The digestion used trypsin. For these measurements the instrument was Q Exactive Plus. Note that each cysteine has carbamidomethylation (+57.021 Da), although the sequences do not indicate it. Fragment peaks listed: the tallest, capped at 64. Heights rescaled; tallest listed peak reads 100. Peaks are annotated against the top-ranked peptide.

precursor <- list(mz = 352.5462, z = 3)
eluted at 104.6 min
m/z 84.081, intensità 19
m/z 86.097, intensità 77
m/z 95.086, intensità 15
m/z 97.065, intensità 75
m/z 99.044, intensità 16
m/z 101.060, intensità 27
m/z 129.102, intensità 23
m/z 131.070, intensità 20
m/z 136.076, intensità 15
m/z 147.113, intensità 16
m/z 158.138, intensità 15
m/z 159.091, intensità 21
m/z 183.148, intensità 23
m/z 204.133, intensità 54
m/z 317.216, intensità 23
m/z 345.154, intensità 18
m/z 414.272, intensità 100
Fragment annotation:
mz,ion
147.11,y1+ +K
204.13,y2+ +G
317.22,y3+ +L
414.27,y4+ +P
345.15,b3+ +WAS
129.10,y1-H2O+
84.08,imm(K-NH3)
86.10,imm(L/I)
159.09,imm(W)
Rank 1: WASVVVPLGK
Assignment confidence: confident, 99%
Mods: none; Elemental formula: C51H82N12O12; Precursor error: -0.7 ppm; Share of listed intensity explained: 63%; Backbone bonds with an ion: 5 of 9; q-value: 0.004; Observed mass: 1054.617 Da